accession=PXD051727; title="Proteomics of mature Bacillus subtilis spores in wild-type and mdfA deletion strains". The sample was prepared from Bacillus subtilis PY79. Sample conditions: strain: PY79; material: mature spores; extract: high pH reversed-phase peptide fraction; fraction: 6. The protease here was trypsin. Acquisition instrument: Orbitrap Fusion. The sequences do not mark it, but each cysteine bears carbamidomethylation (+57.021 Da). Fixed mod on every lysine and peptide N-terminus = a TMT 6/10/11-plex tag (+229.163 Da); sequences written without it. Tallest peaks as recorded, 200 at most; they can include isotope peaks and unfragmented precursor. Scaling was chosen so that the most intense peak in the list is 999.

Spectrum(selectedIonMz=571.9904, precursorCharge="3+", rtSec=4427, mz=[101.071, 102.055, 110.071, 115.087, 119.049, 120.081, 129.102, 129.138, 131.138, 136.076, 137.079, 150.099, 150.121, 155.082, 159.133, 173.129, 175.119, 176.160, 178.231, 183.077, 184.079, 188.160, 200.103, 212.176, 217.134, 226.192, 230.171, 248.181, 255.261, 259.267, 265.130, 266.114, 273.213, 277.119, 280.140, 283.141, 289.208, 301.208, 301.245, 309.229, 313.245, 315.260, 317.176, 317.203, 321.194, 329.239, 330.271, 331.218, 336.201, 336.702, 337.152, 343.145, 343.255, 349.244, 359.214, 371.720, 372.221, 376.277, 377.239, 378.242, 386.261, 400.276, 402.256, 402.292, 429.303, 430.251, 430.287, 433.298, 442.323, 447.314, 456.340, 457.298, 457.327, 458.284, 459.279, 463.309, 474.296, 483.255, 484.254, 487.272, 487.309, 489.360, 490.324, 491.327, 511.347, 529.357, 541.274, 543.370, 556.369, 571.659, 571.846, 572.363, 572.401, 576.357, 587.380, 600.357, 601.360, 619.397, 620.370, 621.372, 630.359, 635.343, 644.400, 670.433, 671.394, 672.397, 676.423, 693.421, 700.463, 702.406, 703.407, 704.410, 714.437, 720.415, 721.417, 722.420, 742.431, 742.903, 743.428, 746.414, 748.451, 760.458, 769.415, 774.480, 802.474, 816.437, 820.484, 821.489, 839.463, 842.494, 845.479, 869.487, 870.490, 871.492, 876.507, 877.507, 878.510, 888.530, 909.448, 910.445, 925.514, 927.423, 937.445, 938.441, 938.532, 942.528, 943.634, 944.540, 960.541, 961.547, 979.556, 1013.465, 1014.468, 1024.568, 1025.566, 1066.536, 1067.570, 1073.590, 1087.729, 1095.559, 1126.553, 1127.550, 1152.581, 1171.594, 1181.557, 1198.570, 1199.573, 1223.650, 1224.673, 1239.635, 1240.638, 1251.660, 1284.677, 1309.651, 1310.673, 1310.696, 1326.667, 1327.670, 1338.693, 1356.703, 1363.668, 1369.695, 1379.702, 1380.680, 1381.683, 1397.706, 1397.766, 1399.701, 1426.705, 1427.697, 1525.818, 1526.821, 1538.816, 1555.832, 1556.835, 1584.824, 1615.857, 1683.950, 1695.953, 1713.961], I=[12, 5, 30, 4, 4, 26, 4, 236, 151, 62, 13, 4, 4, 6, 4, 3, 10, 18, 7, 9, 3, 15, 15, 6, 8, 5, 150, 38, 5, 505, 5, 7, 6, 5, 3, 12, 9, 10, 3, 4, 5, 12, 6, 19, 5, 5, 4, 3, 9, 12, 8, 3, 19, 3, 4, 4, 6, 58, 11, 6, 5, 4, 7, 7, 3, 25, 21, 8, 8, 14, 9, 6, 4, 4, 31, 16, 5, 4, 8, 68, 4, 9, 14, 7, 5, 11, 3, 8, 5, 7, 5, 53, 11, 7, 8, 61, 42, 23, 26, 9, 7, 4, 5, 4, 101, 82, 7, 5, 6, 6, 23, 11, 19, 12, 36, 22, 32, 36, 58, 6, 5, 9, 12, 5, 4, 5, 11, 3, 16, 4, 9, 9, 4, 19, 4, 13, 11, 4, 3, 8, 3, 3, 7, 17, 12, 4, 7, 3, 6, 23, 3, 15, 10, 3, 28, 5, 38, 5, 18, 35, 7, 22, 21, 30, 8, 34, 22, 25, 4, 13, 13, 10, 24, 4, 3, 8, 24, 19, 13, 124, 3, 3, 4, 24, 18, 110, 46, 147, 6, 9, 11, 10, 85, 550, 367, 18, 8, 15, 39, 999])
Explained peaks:
y(1)	376.277
y(2)	463.309
y(4)	619.397
y(6)	869.487
y(9)	1171.594
y(10)	1284.677
y(11)	1397.766
b(1)	317.203
b(2)	430.287
b(3)	543.370
b(5)	714.437
b(6)	845.479
b(7)	944.540
b(8)	1095.559
b(9)	1152.581
b(10)	1251.660
b(11)	1338.693
a(1)	289.208
a(2)	402.292
a(8)	1067.570
a(11)	1310.696
parent	1713.961
cleaved tag	230.171
reporter	129.138
reporter	131.138
y(6) isotope	870.490
First choice: SLLGNMVEGVSK, carrying a sodium ion in place of a proton (+21.982 Da) at an undetermined site - toss-up